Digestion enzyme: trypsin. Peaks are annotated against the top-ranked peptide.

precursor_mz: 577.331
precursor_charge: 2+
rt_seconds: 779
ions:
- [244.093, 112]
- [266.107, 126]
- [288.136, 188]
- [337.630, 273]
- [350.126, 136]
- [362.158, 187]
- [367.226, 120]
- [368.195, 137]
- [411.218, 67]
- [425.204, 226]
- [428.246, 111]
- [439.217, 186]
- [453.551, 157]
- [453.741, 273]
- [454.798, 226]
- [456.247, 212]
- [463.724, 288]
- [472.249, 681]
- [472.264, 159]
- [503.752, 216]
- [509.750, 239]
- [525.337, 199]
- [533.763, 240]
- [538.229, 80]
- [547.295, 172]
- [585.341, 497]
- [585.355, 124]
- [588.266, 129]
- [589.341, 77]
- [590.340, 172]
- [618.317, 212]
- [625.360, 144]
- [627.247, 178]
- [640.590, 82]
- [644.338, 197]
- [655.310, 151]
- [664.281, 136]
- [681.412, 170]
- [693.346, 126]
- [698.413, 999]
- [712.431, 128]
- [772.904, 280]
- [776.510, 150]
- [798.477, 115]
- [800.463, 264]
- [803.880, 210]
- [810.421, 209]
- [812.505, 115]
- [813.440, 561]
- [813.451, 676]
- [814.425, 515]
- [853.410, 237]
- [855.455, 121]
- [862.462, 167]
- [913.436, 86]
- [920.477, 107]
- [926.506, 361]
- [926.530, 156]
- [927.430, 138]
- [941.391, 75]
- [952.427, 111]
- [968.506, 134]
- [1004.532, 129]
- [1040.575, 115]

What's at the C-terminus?
Arginine, written R.

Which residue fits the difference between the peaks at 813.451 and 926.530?
A difference of 113.079 is observed; it matches leucine or isoleucine (L/I), residue mass 113.084.

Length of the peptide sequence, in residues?
The peptide is 10 residues long.

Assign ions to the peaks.
- 472.249: y4
- 585.341: y5
- 698.413: y6
- 813.451: y7
- 926.530: y8
- 1040.575: y9
- 456.247: b4
- 439.217: b4-17

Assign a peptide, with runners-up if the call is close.
1. INIDILPAER | high